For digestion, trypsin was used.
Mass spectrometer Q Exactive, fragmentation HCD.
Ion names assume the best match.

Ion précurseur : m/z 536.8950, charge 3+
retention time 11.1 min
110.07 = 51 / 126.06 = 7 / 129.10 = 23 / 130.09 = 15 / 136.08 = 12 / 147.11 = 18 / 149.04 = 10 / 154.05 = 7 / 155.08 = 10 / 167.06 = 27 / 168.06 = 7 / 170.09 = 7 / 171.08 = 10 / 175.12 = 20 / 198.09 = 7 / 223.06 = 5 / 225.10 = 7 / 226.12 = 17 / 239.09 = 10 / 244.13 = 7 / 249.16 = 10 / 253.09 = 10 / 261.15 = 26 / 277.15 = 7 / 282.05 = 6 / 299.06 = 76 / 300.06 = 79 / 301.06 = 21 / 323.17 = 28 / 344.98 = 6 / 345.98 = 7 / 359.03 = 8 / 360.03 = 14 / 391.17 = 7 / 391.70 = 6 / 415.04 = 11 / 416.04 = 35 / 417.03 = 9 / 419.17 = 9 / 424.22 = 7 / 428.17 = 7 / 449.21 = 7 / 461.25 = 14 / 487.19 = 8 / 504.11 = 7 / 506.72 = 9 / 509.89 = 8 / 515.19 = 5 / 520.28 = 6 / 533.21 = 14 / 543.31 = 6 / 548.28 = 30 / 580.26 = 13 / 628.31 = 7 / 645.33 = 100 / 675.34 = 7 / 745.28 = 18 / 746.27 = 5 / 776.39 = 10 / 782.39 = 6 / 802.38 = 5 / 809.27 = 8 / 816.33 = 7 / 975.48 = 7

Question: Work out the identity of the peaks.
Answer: y1 = 175.12, y4 = 461.25, y5 = 548.28, y6 = 645.33, y6++ = 323.17, y7 = 782.39, y7++ = 391.70, y8++ = 449.21, y9++ = 506.72, y10++ = 580.26, y6-NH3 = 628.31, b2-H2O = 198.09, b7-H2O = 809.27, imm. H = 110.07

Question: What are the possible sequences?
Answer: QSSM(+15.99)FDDHPSSQAR (0.99)

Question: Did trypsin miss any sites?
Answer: The peptide contains none.

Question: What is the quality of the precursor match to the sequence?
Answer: Calculated m/z 536.8951 implies an error of -0.2 ppm.

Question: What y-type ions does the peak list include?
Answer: y1, y4, y5, y6, y7, y8, y9 and y10.

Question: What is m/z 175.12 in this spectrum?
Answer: mz=175.12; ion=y1; description=the last residue (R), charge 1+